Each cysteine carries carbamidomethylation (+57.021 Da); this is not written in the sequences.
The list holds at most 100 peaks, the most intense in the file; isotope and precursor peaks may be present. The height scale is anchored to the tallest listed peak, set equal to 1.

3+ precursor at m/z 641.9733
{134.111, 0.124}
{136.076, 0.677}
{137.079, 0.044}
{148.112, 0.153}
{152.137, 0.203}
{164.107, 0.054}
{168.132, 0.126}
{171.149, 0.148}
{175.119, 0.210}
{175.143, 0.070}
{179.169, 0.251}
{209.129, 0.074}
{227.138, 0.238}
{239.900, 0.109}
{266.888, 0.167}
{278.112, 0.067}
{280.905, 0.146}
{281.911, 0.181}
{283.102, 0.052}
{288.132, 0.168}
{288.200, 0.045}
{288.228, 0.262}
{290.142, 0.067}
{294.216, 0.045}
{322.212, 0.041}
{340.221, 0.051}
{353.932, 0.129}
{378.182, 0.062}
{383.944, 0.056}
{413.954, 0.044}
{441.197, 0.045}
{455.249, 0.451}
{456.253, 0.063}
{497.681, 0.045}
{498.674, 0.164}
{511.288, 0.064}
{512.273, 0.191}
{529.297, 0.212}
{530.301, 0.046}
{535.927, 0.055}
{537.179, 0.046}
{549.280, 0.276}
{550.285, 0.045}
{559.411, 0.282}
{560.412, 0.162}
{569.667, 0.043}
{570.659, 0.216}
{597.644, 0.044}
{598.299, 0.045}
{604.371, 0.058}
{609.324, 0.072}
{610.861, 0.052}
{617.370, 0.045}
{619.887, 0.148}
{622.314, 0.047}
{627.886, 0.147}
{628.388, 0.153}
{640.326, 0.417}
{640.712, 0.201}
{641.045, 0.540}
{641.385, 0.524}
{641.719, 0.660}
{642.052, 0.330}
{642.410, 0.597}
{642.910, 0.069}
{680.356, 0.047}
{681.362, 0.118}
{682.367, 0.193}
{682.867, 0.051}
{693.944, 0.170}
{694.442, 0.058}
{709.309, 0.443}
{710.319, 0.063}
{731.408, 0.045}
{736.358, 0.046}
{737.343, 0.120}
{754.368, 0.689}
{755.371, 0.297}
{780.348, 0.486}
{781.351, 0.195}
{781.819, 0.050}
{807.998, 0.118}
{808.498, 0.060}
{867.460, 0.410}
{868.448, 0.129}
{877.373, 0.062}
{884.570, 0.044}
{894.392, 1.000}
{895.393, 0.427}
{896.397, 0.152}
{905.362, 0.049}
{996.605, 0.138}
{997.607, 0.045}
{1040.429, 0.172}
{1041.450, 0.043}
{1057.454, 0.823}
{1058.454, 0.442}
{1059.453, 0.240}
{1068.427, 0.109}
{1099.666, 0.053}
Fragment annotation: [(175.119, "y1 +R"), (288.200, "y2 +L"), (549.280, "y4 +CT"), (709.309, "y5 +C"), (780.348, "y6 +A"), (894.392, "y7 +N"), (1057.454, "y8 +Y"), (227.138, "b2 +(ac)-LA"), (340.221, "b3 +L"), (455.249, "b4 +D"), (512.273, "b5 +G"), (640.326, "b6 +Q"), (754.368, "b7 +N"), (867.460, "b8 +I"), (877.373, "y7-NH3"), (1040.429, "y8-NH3"), (209.129, "b2-H2O"), (322.212, "b3-H2O"), (622.314, "b6-H2O"), (736.358, "b7-H2O"), (737.343, "b7-NH3"), (278.112, "internal-YN"), (136.076, "imm Y"), (137.079, "imm Y isotope"), (456.253, "b4 isotope"), (550.285, "y4 isotope"), (755.371, "b7 isotope"), (781.351, "y6 isotope"), (895.393, "y7 isotope"), (896.397, "y7 2nd isotope"), (1058.454, "y8 isotope"), (1059.453, "y8 2nd isotope")]
Call: (ac)-LALDGQNIYNACCTLR
Est. probability: 0.99
Mods: acetylation on the N-terminus
Chemical formula: C80H130N24O27S2
Intensity explained: 49%
Protein: Polypyrimidine tract-binding protein 2 (PTBP2, Q9UKA9)
Location: 236-251
Measured neutral mass: 1922.898 Da

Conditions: Sample: Homo sapiens. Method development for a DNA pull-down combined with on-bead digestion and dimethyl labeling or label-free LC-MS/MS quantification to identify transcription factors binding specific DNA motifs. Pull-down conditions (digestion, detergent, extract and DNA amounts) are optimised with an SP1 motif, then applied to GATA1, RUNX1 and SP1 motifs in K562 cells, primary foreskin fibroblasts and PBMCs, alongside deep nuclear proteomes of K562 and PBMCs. Recorded for this sample: method: dimethyl labeling, reverse. The enzyme used for digestion was trypsin. Peptides were fragmented with HCD.